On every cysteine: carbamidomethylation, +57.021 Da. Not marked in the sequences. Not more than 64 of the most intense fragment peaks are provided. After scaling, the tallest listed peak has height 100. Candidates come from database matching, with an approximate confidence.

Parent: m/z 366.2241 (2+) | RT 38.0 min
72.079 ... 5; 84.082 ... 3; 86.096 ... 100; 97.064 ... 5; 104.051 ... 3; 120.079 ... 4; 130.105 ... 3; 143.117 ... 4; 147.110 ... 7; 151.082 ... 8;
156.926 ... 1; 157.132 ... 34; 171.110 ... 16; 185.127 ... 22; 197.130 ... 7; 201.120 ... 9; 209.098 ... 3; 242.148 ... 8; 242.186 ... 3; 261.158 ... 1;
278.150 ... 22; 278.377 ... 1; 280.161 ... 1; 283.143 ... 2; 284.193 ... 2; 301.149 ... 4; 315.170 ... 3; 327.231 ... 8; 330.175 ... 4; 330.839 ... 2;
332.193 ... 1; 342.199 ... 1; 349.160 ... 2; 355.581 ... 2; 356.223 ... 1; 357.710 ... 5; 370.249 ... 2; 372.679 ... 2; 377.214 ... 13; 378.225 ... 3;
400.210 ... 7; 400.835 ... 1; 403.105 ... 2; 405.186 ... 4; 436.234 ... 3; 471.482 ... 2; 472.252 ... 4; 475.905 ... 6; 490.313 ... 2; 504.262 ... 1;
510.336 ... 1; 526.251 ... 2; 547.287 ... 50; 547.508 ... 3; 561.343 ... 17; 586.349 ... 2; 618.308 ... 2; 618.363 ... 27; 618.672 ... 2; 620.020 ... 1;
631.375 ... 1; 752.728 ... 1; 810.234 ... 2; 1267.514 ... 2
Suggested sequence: LGAIVMK - favoured, 80%; or anything else - outside chance, 20%
Observed mass: 730.434 Da
Fragment ions:
* 72.079 = immonium V
* 86.096 = immonium L/I
* 104.051 = immonium M
* 143.117 = a2
* 147.110 = y1
* 157.132 = int(AI-CO)
* 171.110 = b2
* 185.127 = int(AI)
* 242.148 = b3
* 278.150 = y2
* 284.193 = int(AIV)
* 357.710 = precursor-NH3^2+
* 377.214 = y3
* 490.313 = y4
* 561.343 = y5
* 618.363 = y6

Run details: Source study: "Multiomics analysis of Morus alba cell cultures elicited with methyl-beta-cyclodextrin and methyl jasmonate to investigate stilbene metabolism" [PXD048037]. This one is from Morus alba. Sample details: material: suspension culture cells; extract: total protein, phenol extraction, tryptic digest. The proteins underwent trypsin digestion. Which instrument and fragmentation? 6550 iFunnel Q-TOF LC/MS and CID.